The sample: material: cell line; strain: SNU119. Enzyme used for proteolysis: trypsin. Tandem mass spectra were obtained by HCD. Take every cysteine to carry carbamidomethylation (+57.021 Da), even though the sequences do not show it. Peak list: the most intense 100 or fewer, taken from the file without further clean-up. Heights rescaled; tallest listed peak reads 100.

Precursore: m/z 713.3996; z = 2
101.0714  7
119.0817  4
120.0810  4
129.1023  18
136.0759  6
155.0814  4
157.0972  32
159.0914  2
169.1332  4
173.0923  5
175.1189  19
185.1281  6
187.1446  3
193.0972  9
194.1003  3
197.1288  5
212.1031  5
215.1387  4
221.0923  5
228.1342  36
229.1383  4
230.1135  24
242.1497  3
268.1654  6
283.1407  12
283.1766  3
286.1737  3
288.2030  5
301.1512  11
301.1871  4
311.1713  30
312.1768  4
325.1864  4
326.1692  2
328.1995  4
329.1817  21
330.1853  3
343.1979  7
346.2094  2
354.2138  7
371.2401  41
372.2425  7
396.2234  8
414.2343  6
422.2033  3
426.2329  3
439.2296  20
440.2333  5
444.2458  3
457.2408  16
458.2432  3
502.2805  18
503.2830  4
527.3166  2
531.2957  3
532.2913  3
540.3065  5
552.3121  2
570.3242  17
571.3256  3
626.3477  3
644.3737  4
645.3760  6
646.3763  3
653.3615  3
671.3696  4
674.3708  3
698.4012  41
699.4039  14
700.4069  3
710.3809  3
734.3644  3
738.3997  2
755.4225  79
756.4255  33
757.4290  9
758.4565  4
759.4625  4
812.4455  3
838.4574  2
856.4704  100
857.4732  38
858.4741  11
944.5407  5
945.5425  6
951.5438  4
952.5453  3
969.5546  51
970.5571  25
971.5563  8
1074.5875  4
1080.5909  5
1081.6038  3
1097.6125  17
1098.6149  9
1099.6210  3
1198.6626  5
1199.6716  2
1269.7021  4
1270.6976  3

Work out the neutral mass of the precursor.
That works out to 1424.785 Da: (m/z − 1.00728) × 2.

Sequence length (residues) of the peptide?
13 residues in total.

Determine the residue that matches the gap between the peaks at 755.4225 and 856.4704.
The match is threonine (T): gap 101.0479, residue mass 101.0477.

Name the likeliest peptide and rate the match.
[+43.0058]-LATQLTGPVMPVR, probability 99%

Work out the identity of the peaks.
856.4704 y8
755.4225 y7
969.5546 y9
371.2401 y3
698.4012 y6
857.4732 y8 13C
228.1342 b2
756.4255 y7 13C
157.0972 b1
311.1713 b3-H2O
970.5571 y9 13C
230.1135 int(TQ)
329.1817 b3
439.2296 b4-H2O
175.1189 y1
129.1023 a1
502.2805 y4
1097.6125 y10
570.3242 b5
457.2408 b4
699.4039 y6 13C
283.1407 int(ATQ-H2O)
858.4741 y8 13C2
301.1512 int(ATQ)
757.4290 y7 13C2
1098.6149 y10 13C
971.5563 y9 13C2
354.2138 y3-NH3
343.1979 int(TQL)
101.0714 Q immonium
372.2425 y3 13C
414.2343 int(ATQL)
1080.5909 y10-NH3
212.1031 int(TQ-H2O)
1198.6626 y11
197.1288 int(PV)
173.0923 int(AT)
440.2333 b4-H2O 13C
540.3065 y10-H2O^2
1269.7021 y12
301.1871 a3
325.1864 int(TQL-H2O)
155.0814 int(GP)
229.1383 b2 13C
951.5438 y9-H2O
312.1768 b3-H2O 13C
169.1332 int(PV-CO)
671.3696 b6
503.2830 y4 13C
215.1387 int(LT)
187.1446 int(LT-CO)
710.3809 b7-H2O
458.2432 b4 13C
626.3477 y12-H2O^2
571.3256 b5 13C
242.1497 int(QL)
1270.6976 y12 13C
653.3615 b6-H2O
952.5453 y9-H2O 13C
330.1853 b3 13C
1099.6210 y10 13C2
700.4069 y6 13C2
444.2458 int(TQLT)
1081.6038 y10-NH3 13C
1199.6716 y11 13C
738.3997 y7-NH3
838.4574 y8-H2O
552.3121 b5-H2O

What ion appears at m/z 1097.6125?
The peak at m/z 1097.6125 is the ion y10, which here means the last 10 residues (QLTGPVMPVR), charge 1+.

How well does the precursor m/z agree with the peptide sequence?
Using the theoretical m/z of 713.3978, one obtains an error of +2.6 ppm.

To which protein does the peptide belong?
Large ribosomal subunit protein eL13 (RPL13, P26373), residues 146 to 158.

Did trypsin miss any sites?
Zero.